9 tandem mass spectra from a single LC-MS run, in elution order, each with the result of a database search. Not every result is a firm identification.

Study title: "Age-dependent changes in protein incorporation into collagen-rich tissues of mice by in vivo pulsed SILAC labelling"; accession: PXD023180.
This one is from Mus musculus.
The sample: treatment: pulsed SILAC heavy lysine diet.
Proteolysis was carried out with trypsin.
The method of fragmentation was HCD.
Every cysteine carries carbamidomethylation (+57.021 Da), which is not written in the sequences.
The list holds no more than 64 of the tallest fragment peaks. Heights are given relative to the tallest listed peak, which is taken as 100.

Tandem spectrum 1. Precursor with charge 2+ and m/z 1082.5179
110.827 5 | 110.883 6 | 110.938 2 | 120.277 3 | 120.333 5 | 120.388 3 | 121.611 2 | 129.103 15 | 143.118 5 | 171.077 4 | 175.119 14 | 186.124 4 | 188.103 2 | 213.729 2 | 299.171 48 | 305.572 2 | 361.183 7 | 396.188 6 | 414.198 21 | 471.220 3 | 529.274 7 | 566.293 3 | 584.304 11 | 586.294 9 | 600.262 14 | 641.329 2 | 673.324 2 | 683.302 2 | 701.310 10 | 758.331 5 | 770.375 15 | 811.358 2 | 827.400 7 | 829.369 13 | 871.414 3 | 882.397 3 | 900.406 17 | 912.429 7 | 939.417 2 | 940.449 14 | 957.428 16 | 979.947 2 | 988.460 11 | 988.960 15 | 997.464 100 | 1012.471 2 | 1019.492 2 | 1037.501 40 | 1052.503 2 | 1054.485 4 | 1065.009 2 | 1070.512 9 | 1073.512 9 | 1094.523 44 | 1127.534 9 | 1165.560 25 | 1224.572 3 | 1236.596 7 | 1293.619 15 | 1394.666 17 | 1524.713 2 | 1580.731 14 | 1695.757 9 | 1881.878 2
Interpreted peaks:
ion	m/z
y(1)+	175.119
y(3)+	361.183
y(5)+	529.274
y(6)+	586.294
y(7)+	673.324
y(9)+	827.400
y(10)+	940.449
y(11)+	1037.501
y(12)+	1094.523
y(13)+	1165.560
y(14)+	1236.596
y(15)+	1293.619
y(18)+	1580.731
y(19)+	1695.757
y(20)++	912.429
y(22)++	997.464
b(6)+	584.304
b(7)+	641.329
b(8)+	770.375
b(9)+	871.414
b(12)+	1070.512
b(13)+	1127.534
b(16)+	1394.666
y(11)-H2O+	1019.492
y(22)-H2O++	988.460
y(22)-NH3++	988.960
b(6)-H2O+	566.293
b(12)-H2O+	1052.503
a(2)+	143.118
p-H2O++	1073.512
int. P[+15.9949]G	171.077
int. GK	186.124
int. P[+15.9949]GK	299.171
int. P[+15.9949]GKD	414.198
int. P[+15.9949]GKDG	471.220
int. P[+15.9949]GKDGE	600.262
Top candidate: GLP[+15.9949]GKDGETGAAGPP[+15.9949]GPSGPAGER - 0.75; else none of these - 0.25

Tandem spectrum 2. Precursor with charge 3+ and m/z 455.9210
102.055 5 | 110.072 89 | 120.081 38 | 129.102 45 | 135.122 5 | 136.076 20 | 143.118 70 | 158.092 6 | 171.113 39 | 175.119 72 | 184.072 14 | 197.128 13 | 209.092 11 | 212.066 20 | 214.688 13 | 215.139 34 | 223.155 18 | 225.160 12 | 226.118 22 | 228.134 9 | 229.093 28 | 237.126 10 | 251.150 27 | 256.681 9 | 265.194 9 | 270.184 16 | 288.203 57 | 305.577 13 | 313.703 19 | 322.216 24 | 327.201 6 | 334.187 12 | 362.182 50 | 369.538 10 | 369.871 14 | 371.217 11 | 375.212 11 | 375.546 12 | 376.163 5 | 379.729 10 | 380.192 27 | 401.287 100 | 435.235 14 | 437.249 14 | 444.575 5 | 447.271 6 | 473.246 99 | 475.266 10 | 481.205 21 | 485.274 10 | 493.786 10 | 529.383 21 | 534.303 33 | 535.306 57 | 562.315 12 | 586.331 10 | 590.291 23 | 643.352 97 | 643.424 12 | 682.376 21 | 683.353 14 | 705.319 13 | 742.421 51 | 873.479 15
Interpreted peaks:
ion	m/z
y(1)+	175.119
y(2)+	288.203
y(3)+	401.287
y(4)+	529.383
y(4)++	265.194
y(5)+	643.424
y(5)++	322.216
y(6)++	379.729
y(7)+	873.479
y(8)++	493.786
y(9)++	562.315
y(9)+++	375.212
b(3)+	380.192
y(1)-NH3+	158.092
y(4)-NH3++	256.681
y(5)-NH3++	313.703
y(6)-NH3++	371.217
y(8)-NH3++	485.274
b(4)-H2O+	475.266
b(5)-H2O+	590.291
b(6)-H2O+	705.319
a(1)+	102.055
a(2)+	215.139
int. LH-CO	223.155
int. LH	251.150
int. HLDN[+0.9840]	481.205
immonium H	110.072
y(9)+++ isotope	375.546
Top candidate: ELHLDN[+0.9840]NKLLR - 0.85; else ELHLDNN[+0.9840]KLLR - 0.15
Localization is not certain.
Molecular formula: C59H100N18O19
Organism: Mus musculus

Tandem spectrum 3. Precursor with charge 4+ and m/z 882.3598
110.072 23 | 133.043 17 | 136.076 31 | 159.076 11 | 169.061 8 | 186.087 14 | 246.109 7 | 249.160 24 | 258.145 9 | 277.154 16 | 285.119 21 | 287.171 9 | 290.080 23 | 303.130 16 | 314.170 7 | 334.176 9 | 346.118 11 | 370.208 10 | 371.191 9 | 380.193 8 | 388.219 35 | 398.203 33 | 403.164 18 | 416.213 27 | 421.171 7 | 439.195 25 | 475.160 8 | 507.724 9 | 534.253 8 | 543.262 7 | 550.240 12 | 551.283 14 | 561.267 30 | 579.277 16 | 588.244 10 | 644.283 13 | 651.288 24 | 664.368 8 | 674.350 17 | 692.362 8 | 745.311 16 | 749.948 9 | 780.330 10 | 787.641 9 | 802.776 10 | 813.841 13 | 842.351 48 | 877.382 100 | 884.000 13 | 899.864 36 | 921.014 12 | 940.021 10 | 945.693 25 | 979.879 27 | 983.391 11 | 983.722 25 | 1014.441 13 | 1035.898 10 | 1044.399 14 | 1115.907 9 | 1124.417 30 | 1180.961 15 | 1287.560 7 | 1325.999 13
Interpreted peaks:
ion	m/z
y(5)+	550.240
y(6)+	651.288
y(7)+	780.330
y(8)+	877.382
y(8)++	439.195
y(9)+	1014.441
y(9)++	507.724
y(11)+	1287.560
y(11)++	644.283
y(13)++	745.311
y(14)++	813.841
y(15)++	842.351
y(16)++	899.864
y(17)++	979.879
y(18)++	1044.399
y(19)++	1124.417
y(19)+++	749.948
y(20)++	1180.961
y(20)+++	787.641
y(24)+++	945.693
y(25)+++	983.391
b(2)+	159.076
b(3)+	246.109
b(4)+	303.130
b(5)+	416.213
b(6)+	579.277
b(7)+	692.362
y(19)-NH3++	1115.907
b(4)-H2O+	285.119
b(5)-H2O+	398.203
b(6)-H2O+	561.267
b(7)-H2O+	674.350
a(5)+	388.219
a(6)+	551.283
a(7)+	664.368
int. GQ	186.087
int. LY-CO	249.160
int. SGL	258.145
int. LY	277.154
int. CE	290.080
int. GLY	334.176
int. GQC	346.118
int. CEL	403.164
int. GQCE	475.160
immonium H	110.072
immonium C(cam)	133.043
immonium Y	136.076
y(25)+++ isotope	983.722
Top candidate: TGSGLYLGQCELCECN[+0.9840]GHSDLCHPETGACSR - 0.99
Molecular formula: C139H216N44O54S5
Organism: Mus musculus

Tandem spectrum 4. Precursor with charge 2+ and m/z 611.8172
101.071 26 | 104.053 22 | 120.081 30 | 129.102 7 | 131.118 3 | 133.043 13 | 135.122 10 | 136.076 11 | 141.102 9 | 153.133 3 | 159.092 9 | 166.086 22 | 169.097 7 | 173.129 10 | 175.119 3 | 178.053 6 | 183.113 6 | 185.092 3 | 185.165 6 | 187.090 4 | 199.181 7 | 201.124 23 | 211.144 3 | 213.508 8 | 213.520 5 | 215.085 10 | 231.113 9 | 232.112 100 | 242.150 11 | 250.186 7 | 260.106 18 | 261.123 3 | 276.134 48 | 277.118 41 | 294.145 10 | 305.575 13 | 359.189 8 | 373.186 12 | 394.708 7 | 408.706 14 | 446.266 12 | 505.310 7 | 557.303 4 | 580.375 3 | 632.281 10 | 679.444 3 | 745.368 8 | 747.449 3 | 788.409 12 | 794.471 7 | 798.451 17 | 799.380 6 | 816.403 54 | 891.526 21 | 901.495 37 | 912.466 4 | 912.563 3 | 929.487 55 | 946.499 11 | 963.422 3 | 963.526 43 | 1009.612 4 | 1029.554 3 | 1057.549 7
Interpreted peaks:
ion	m/z
y(1)+	166.086
y(2)+	294.145
y(6)+	747.449
y(8)+	963.526
b(2)+	260.106
b(5)+	632.281
b(6)+	745.368
b(6)++	373.186
b(7)+	816.403
b(7)++	408.706
b(8)+	929.487
b(9)+	1057.549
y(2)-H2O+	276.134
y(2)-NH3+	277.118
y(8)-NH3+	946.499
b(7)-NH3+	799.380
b(8)-NH3+	912.466
a(1)+	133.043
a(2)+	232.112
a(7)+	788.409
a(8)+	901.495
a(9)+	1029.554
int. VT-CO	173.129
int. VT-H2O	183.113
int. VT	201.124
int. IQ	242.150
immonium Q	101.071
immonium F	120.081
Top candidate: CVTDRLAIQF - 0.99
Molecular formula: C53H87N15O16S
Organism: Mus musculus

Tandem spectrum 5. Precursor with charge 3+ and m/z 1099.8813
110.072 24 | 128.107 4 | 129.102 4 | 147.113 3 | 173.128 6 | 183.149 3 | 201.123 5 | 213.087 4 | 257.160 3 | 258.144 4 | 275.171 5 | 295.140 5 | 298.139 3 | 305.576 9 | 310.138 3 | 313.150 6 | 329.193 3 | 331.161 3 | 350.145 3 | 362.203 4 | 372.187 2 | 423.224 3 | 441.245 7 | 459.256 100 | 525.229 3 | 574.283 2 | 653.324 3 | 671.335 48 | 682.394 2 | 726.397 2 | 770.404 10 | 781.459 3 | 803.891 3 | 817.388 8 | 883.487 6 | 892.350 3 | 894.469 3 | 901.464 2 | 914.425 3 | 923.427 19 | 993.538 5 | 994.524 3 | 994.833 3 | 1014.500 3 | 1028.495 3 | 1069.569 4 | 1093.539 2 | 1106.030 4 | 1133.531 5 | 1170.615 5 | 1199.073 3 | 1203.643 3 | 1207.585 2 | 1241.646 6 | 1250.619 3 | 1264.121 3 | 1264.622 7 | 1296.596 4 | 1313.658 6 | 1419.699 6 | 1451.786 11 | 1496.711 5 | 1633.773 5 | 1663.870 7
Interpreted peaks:
ion	m/z
y(1)+	147.113
y(2)+	275.171
y(3)+	362.203
y(4)+	459.256
y(5)+	574.283
y(6)+	671.335
y(7)+	770.404
y(8)+	883.487
y(9)+	1069.569
y(10)+	1170.615
y(11)+	1241.646
y(13)+	1451.786
y(13)++	726.397
y(15)+	1663.870
b(2)+	201.123
b(9)+	892.350
b(11)+	1133.531
b(12)+	1296.596
b(14)+	1496.711
b(15)+	1633.773
b(15)++	817.388
b(17)++	923.427
b(19)++	1028.495
b(22)++	1207.585
b(23)++	1264.121
b(24)++	1313.658
b(26)++	1419.699
y(1)-H2O+	129.102
y(2)-H2O+	257.160
y(2)-NH3+	258.144
y(4)-H2O+	441.245
y(6)-H2O+	653.324
b(3)-H2O+	298.139
b(17)-H2O++	914.425
b(21)-NH3++	1106.030
b(22)-NH3++	1199.073
a(2)+	173.128
p-H2O+++	1093.539
int. PD	213.087
int. PSQ-H2O	295.140
int. PDP	310.138
int. PSQ	313.150
int. HPD	350.145
int. PDPI	423.224
int. PDPSQ	525.229
int. PIATWL	682.394
immonium H	110.072
b(23)++ isotope	1264.622
Top candidate: VTDSGSSEEKLYSLHPDPIATWLVPDPSQK as its M+1 isotope - 0.99
Molecular formula: C147H226N36O50
Organism: Mus musculus

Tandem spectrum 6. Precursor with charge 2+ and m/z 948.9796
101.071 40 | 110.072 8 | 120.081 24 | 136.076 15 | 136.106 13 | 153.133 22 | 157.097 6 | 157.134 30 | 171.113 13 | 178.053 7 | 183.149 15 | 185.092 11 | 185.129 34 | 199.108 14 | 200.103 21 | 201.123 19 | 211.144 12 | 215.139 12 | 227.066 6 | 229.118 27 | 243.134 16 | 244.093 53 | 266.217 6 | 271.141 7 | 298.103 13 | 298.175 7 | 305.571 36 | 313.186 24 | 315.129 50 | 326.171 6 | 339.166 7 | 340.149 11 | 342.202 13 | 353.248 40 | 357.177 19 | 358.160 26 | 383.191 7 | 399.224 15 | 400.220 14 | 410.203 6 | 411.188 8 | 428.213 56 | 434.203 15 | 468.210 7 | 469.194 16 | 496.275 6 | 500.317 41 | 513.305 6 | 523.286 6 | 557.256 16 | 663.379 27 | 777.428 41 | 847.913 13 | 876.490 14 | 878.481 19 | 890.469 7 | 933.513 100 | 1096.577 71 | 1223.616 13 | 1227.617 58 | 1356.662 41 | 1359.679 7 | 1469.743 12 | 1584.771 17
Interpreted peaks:
ion	m/z
y(1)+	153.133
y(2)+	266.217
y(3)+	353.248
y(4)+	500.317
y(5)+	663.379
y(6)+	777.428
y(7)+	876.490
y(8)+	933.513
y(9)+	1096.577
y(10)+	1227.617
y(11)+	1356.662
y(12)+	1469.743
y(13)+	1584.771
b(2)+	185.129
b(3)+	313.186
b(4)+	428.213
y(1)-NH3+	136.106
y(14)-H2O++	847.913
b(4)-H2O+	410.203
b(4)-NH3+	411.188
b(5)-H2O+	523.286
a(2)+	157.134
a(4)+	400.220
int. GV	157.097
int. AQ	200.103
int. SI	201.123
int. LE-CO	215.139
int. DL	229.118
int. LE	243.134
int. QD	244.093
int. GVN	271.141
int. AQD	315.129
int. DLE-H2O	340.149
int. QDL	357.177
int. DLE	358.160
int. YGVN	434.203
immonium Q	101.071
immonium F	120.081
immonium Y	136.076
Top candidate: IAQDLEMYGVNYFSIK[+6.0201] - 0.99
Molecular formula: C81[13C]6H131N19O26S
Organism: Mus musculus

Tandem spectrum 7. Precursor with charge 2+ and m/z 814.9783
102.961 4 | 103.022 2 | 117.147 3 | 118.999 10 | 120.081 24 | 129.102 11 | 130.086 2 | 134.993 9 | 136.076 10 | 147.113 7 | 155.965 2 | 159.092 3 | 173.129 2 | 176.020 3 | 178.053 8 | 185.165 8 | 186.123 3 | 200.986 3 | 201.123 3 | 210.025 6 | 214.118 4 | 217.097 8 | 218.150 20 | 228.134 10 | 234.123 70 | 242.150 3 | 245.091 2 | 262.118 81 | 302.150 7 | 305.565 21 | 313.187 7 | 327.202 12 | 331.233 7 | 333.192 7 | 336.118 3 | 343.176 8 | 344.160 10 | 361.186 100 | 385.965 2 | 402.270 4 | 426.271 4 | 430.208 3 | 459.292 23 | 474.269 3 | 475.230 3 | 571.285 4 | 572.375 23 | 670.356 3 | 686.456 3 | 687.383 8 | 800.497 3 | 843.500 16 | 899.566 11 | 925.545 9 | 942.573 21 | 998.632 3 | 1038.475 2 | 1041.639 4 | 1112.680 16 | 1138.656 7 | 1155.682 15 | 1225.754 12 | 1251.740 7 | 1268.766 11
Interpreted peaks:
ion	m/z
y(1)+	147.113
y(2)+	218.150
y(3)+	331.233
y(4)+	402.270
y(5)+	459.292
y(6)+	572.375
y(8)+	843.500
y(9)+	942.573
y(10)+	1041.639
y(11)+	1155.682
y(12)+	1268.766
b(2)+	262.118
b(3)+	361.186
b(4)+	474.269
b(6)+	687.383
y(1)-H2O+	129.102
y(1)-NH3+	130.086
y(2)-NH3+	201.123
y(9)-NH3+	925.545
y(11)-NH3+	1138.656
y(12)-NH3+	1251.740
b(2)-NH3+	245.091
b(3)-H2O+	343.176
b(3)-NH3+	344.160
b(5)-NH3+	571.285
b(6)-NH3+	670.356
a(2)+	234.123
a(3)+	333.192
int. NV-CO	186.123
int. NV	214.118
int. IN	228.134
int. LGA	242.150
int. NVV	313.187
int. VIN	327.202
int. VINV	426.271
immonium F	120.081
Top candidate: NFVINVVNR[+0.9840]LGAIAK - 0.90
Molecular formula: C74H125N21O20
Organism: Mus musculus

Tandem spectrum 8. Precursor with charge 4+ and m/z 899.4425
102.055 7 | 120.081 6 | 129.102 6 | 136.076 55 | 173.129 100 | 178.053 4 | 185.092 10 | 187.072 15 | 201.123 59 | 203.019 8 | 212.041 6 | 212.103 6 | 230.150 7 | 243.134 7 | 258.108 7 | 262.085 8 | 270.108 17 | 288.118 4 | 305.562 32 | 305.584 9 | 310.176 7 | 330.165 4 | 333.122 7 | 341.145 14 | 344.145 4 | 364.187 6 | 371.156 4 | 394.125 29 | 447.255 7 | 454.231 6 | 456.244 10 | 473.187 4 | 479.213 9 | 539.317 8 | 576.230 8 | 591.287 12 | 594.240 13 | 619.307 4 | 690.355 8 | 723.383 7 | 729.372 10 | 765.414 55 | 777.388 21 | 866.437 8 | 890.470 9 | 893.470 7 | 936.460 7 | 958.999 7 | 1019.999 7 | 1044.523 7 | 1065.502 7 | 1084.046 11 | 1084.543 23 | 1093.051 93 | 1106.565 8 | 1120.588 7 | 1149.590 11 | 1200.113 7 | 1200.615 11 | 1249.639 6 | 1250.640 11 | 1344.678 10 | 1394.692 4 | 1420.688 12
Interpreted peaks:
ion	m/z
y(2)+	310.176
y(4)+	539.317
y(6)+	765.414
y(7)+	893.470
y(9)+	1120.588
y(10)+	1249.639
y(14)++	866.437
y(18)++	1044.523
y(19)++	1093.051
y(20)++	1149.590
y(21)++	1200.113
y(22)++	1250.640
b(2)+	201.123
b(3)+	364.187
b(4)+	479.213
b(5)+	594.240
y(1)-H2O+	129.102
y(19)-H2O++	1084.046
y(19)-NH3++	1084.543
b(5)-H2O+	576.230
a(2)+	173.129
int. GE	187.072
int. TK	230.150
int. IE	243.134
int. EAG	258.108
int. PGD	270.108
int. GET	288.118
int. PGDA	341.145
int. DDI	344.145
int. YDD	394.125
int. PGDAI	454.231
int. PETK	456.244
int. DDIE	473.187
int. PGDAIH	591.287
int. PETKY	619.307
immonium E	102.055
immonium Y	136.076
y(21)++ isotope	1200.615
Top candidate: SLYDDIEAGETTLPGDAIHTMIENLQPETKYK as its M+2 isotope - 0.99
Molecular formula: C157H246N38O56S
Organism: Mus musculus

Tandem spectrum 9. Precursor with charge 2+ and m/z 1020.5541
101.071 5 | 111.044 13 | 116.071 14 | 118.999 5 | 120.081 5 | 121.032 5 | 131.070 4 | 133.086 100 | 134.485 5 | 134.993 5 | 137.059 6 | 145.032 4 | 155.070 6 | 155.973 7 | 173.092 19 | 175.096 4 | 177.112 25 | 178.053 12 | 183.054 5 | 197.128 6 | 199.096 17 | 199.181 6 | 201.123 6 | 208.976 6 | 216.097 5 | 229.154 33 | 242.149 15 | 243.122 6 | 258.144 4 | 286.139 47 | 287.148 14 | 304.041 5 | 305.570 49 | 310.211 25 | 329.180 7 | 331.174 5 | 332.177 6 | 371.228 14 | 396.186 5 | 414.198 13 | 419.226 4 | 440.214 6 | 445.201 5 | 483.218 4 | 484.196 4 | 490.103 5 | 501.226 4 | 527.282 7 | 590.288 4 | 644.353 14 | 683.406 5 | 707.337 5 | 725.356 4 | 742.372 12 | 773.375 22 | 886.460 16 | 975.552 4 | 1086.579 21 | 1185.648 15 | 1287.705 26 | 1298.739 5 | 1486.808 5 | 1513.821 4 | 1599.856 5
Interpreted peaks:
ion	m/z
y(1)+	116.071
y(2)+	173.092
y(5)+	445.201
y(8)+	773.375
y(9)+	886.460
y(11)+	1086.579
y(12)+	1185.648
y(13)+	1298.739
y(15)+	1513.821
b(3)+	286.139
b(5)+	527.282
b(7)+	742.372
a(3)+	258.144
int. LQS	329.180
int. GDLQ	414.198
immonium Q	101.071
b(3)+ isotope	287.148
Top candidate: IGDLQSQIVSLLKAEQGSGP - 0.98
Molecular formula: C88H150N24O31
Organism: Mus musculus